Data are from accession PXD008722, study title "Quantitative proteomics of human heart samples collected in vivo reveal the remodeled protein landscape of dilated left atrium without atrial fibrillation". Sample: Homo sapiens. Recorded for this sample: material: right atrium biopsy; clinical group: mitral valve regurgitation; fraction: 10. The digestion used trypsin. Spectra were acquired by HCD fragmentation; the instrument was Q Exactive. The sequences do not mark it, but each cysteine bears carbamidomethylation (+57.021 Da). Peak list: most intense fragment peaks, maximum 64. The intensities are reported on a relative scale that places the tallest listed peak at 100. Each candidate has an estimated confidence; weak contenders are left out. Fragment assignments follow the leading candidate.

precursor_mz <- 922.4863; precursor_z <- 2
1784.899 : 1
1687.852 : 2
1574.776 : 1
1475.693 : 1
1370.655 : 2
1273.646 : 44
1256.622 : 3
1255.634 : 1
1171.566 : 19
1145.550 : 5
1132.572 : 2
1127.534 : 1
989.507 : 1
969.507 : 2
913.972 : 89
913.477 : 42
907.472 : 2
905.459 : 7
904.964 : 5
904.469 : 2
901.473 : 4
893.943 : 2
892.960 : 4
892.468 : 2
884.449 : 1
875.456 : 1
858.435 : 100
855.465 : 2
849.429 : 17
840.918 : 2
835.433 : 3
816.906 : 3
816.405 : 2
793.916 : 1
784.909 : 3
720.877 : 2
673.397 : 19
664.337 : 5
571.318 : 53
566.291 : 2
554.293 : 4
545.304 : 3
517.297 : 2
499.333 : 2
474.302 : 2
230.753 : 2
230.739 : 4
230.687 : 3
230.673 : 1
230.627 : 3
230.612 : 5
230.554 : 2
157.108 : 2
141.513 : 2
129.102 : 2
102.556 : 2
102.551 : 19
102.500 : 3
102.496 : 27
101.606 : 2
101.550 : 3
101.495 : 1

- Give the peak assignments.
  517.297 = y4 | 673.397 = y5 +R | 875.456 = y7 +SD | 989.507 = y8 +N | 1273.646 = y11 +GNI | 1475.693 = y13 +SD | 1574.776 = y14 +V | 1687.852 = y15 +L | 571.318 = b5 | 855.465 = b8 +GNI | 969.507 = b9 +N | 1171.566 = b11 +SD | 664.337 = b12++ +R | 720.877 = b13++ +I | 784.909 = b14++ +Q | 849.429 = b15++ +E | 129.102 = y1-H2O | 858.435 = y7-NH3 | 1255.634 = y11-H2O | 1256.622 = y11-NH3 | 1370.655 = y12-H2O | 835.433 = y15-H2O++ | 554.293 = b5-NH3 | 840.918 = b15-NH3++ | 913.477 = parent-H2O++ | 913.972 = parent-NH3++

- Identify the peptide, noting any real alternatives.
  RLVSDGNINSDRIQEK (confidence 99%)

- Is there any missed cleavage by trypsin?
  The number of missed sites is 2: after R1 and R12.

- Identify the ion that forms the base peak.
  m/z 858.435 represents y7-NH3, namely the last 7 residues (SDRIQEK), charge 1+ after loss of ammonia.